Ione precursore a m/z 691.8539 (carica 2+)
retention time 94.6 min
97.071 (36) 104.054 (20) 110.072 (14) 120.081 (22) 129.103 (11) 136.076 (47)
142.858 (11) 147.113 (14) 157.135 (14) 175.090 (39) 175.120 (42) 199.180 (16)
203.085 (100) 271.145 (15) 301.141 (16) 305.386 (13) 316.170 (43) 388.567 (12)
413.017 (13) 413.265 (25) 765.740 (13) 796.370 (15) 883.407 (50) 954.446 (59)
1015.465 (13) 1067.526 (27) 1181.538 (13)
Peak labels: y1 175.120 | y6 796.370 | y7 883.407 | y8 954.446 | y9 1067.526 | b2 203.085 | b3 316.170 | a2 175.090 | imm M 104.054 | imm F 120.081
Best match: MALLASNSC(+57.02)FIR [0.99]
Formula: C59H99N17O17S2 | Monoisotopic mass: 1381.6846 Da | Precursor error: +6.2 ppm | Intensity explained: 59% | Cleavages seen: 6 of 11 | Protein: Protein FRG1 (FRG1, Q14331) | Residues: 147-158 | Neutral mass: 1381.693 Da | Stretches of unproven order: M1-A2, N7-I11

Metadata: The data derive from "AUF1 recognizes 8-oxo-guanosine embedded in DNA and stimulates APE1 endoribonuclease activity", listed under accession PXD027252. This one is from Homo sapiens. Protease used: trypsin. Fragment spectra were generated by HCD and measured on Q Exactive.